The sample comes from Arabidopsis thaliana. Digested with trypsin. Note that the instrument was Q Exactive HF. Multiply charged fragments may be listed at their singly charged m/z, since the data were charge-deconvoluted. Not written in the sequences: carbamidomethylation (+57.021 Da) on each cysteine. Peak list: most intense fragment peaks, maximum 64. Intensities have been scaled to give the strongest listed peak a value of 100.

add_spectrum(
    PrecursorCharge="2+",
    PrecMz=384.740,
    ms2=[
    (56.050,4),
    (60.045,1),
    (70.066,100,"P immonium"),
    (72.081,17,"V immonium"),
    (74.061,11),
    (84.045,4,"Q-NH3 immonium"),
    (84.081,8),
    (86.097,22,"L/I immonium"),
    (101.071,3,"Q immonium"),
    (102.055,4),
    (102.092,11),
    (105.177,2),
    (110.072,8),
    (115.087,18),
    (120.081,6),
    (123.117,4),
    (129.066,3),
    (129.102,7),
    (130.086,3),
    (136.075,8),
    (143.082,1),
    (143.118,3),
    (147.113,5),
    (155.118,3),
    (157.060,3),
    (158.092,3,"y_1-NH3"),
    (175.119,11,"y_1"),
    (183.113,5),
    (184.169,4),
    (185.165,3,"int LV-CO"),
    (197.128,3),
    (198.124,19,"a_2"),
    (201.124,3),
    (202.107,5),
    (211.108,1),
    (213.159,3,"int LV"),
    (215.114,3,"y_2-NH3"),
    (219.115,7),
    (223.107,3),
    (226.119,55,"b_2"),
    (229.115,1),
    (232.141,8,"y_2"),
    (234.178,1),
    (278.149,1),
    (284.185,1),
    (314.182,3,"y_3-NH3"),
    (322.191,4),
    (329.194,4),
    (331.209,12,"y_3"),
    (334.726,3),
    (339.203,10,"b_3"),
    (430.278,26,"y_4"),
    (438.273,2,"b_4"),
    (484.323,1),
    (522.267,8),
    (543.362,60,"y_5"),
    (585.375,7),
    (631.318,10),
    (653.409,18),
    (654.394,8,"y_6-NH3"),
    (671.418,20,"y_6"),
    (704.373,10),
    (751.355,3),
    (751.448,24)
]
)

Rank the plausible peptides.
- PQLVVGR 99%

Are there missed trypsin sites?
It has none.

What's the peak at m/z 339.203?
The signal at m/z 339.203 is annotated b_3: the first 3 residues (PQL), charge 1+.

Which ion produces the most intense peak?
Assignment for m/z 70.066: P immonium, i.e. the immonium ion of proline.

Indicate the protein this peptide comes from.
Enhancer of mRNA-decapping protein 4 (VCS, Q9LTT8), residues 196 to 202; number of other genes with the same peptide: 3.